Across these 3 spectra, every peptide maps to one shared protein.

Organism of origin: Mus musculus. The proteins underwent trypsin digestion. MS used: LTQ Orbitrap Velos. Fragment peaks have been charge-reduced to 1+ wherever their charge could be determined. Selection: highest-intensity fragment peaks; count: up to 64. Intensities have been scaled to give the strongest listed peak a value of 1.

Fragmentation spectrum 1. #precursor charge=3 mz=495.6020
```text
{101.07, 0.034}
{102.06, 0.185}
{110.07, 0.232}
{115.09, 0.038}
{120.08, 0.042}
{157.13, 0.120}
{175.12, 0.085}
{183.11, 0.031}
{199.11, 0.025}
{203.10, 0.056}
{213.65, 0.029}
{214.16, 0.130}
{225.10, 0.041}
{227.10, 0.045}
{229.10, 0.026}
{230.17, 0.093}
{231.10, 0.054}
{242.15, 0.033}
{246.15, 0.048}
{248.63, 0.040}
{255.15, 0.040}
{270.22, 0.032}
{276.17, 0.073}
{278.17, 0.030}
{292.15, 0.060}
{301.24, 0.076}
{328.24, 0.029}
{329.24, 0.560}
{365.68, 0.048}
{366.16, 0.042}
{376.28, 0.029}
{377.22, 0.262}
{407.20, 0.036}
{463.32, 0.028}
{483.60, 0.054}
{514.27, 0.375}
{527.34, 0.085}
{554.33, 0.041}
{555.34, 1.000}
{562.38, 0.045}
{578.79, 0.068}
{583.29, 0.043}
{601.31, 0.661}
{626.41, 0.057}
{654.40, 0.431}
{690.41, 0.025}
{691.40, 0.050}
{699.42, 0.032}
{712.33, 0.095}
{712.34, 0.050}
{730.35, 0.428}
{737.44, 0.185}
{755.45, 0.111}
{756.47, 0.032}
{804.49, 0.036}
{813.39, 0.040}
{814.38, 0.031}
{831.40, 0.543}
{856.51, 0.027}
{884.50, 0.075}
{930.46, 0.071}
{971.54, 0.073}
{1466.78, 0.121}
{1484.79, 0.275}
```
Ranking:
* (tmt)-VPEVTESHTTR: 0.99
Peak assignments: 175.12 [y1 +R]; 276.17 [y2 +T]; 377.22 [y3 +T]; 514.27 [y4 +H]; 601.31 [y5 +S]; 730.35 [y6 +E]; 365.68 [y6^2]; 831.40 [y7 +T]; 930.46 [y8 +V]; 578.79 [y10^2 +PE]; 329.24 [b1 +(tmt)-V]; 555.34 [b3 +PE]; 654.40 [b4 +V]; 755.45 [b5 +T]; 884.50 [b6 +E]; 971.54 [b7 +S]; 248.63 [y4-18^2]; 583.29 [y5-18]; 292.15 [y5-18^2]; 712.33 [y6-18]; 813.39 [y7-18]; 814.38 [y7-17]; 407.20 [y7-18^2]; 737.44 [b5-18]; 301.24 [a1]; 527.34 [a3]; 626.41 [a4]; 1484.79 [prec]; 199.11 [internal PE-28]; 203.10 [internal TT]; 225.10 [internal SH]; 227.10 [internal PE]; 231.10 [internal TE]; 102.06 [imm E]; 110.07 [imm H]; 230.17 [tag ion]

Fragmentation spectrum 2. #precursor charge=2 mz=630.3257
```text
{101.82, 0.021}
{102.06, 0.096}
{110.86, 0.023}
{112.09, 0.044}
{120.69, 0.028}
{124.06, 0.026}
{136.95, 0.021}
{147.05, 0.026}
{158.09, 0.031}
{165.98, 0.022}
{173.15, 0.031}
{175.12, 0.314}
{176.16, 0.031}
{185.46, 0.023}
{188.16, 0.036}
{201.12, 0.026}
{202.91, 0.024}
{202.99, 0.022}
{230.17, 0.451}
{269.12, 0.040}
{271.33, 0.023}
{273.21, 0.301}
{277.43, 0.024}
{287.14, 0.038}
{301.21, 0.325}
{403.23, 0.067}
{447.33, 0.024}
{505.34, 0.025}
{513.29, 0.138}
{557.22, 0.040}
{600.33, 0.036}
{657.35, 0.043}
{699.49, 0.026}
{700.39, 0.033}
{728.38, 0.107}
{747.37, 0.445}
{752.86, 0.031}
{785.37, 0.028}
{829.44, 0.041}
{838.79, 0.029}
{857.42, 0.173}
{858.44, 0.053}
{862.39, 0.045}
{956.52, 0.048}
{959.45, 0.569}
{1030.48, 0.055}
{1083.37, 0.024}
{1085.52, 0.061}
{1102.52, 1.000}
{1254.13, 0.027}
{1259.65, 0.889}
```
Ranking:
* (tmt)-APDSGAEVER: 0.99
Peak assignments: 175.12 [y1 +R]; 403.23 [y3 +VE]; 747.37 [y7]; 862.39 [y8 +D]; 959.45 [y9 +P]; 301.21 [b1 +(tmt)-A]; 513.29 [b3 +PD]; 600.33 [b4 +S]; 657.35 [b5 +G]; 728.38 [b6 +A]; 857.42 [b7 +E]; 1085.52 [b9 +VE]; 158.09 [y1-17]; 287.14 [y2-17]; 273.21 [a1]; 700.39 [a6]; 1259.65 [prec]; 557.22 [internal PDSGAE]; 102.06 [imm E]; 112.09 [imm R-17]; 230.17 [tag ion]

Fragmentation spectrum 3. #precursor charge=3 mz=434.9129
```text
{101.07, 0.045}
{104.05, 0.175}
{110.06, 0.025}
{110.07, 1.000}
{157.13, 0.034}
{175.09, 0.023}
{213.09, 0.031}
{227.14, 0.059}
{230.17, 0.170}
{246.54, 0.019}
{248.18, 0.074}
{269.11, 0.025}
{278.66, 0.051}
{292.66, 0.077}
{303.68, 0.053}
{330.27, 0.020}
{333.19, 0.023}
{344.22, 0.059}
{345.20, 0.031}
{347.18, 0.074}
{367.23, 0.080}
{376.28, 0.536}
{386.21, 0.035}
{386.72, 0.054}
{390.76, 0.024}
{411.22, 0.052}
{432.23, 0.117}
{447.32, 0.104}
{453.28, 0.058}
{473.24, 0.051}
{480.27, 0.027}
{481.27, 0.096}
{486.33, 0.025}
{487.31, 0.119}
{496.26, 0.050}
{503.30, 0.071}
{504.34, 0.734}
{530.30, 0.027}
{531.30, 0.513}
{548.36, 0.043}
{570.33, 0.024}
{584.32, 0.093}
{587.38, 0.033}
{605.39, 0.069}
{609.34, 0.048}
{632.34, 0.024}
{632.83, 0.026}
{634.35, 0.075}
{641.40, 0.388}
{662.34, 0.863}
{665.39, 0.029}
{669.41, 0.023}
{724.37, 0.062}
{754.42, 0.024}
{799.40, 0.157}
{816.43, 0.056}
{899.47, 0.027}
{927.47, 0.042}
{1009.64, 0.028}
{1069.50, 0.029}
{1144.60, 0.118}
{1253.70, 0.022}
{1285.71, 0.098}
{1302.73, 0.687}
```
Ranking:
* (tmt)-DSVMHQK(tmt): 0.99
Peak assignments: 376.28 [y1 +K(tmt)]; 504.34 [y2 +Q]; 641.40 [y3 +H]; 386.72 [y4^2 +M]; 345.20 [b1 +(tmt)-D]; 432.23 [b2 +S]; 531.30 [b3 +V]; 662.34 [b4 +M]; 799.40 [b5 +H]; 927.47 [b6 +Q]; 487.31 [y2-17]; 503.30 [a3]; 634.35 [a4]; 899.47 [a6]; 1302.73 [prec]; 269.11 [internal MH]; 101.07 [imm Q]; 104.05 [imm M]; 110.07 [imm H]; 230.17 [tag ion]

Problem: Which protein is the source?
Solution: Microtubule-associated protein 1A (Map1a, Q9QYR6).